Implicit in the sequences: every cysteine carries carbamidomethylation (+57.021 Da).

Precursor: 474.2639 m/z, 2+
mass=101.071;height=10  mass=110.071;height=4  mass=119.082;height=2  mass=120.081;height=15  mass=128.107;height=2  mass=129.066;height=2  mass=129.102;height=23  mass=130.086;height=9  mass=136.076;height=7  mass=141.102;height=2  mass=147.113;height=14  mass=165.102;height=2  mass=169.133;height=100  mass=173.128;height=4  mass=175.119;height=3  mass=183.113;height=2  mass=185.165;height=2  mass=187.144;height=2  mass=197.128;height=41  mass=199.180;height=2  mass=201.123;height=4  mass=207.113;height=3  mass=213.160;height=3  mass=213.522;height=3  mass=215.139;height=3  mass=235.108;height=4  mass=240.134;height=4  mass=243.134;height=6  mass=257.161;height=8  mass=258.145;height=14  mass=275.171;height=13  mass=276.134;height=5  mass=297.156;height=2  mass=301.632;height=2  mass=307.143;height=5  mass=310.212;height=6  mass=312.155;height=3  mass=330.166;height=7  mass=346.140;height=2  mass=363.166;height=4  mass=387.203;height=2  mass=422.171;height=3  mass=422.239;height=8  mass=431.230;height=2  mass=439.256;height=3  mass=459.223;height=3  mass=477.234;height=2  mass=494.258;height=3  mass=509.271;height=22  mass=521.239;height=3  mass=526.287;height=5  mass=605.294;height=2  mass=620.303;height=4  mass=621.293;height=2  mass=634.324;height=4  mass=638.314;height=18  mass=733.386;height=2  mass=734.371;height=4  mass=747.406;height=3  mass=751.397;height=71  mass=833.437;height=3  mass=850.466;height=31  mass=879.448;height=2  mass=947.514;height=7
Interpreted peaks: 101.071 imm Q, 120.081 imm F, 129.102 y1-H2O, 130.086 y1-NH3, 147.113 y1, 169.133 a2, 185.165 internal VL-CO, 197.128 b2, 207.113 internal SF-CO, 213.160 internal VL, 215.139 internal LE-CO, 235.108 internal SF, 243.134 internal LE, 257.161 y2-H2O, 258.145 y2-NH3, 275.171 y2, 276.134 internal FQ, 310.212 b3, 312.155 internal LES-H2O, 330.166 internal LES, 363.166 internal SFQ, 422.239 y3, 439.256 b4, 477.234 internal LESF, 509.271 y4, 526.287 b5, 620.303 y5-H2O, 621.293 y5-NH3, 638.314 y5, 733.386 y6-H2O, 734.371 y6-NH3, 751.397 y6, 833.437 y7-NH3, 850.466 y7, 947.514 parent
Best match: PVLESFQK (confidence 0.99)
Modifications: none | Calculated monoisotopic mass: 946.5124 Da | Precursor error: +0.9 ppm | Share of listed intensity explained: 85% | Backbone bonds with an ion: 7 of 7 | Source protein: Apolipoprotein A-I L homeolog precursor (apoa1.L, Q7ZYS5) | Position in protein: 115-122 | Species: Xenopus laevis

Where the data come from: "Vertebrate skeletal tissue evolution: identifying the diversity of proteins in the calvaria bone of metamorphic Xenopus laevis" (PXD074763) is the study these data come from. This sample is of Xenopus laevis origin. Sample details: material: calvaria bone (frontoparietal); time: stage NF60 (metamorphic tadpole). Peptides were generated by digestion with trypsin. The instrument used was Q Exactive HF-X. These are deconvoluted peaks, so an ion of higher charge, the precursor included, can appear at its 1+ m/z.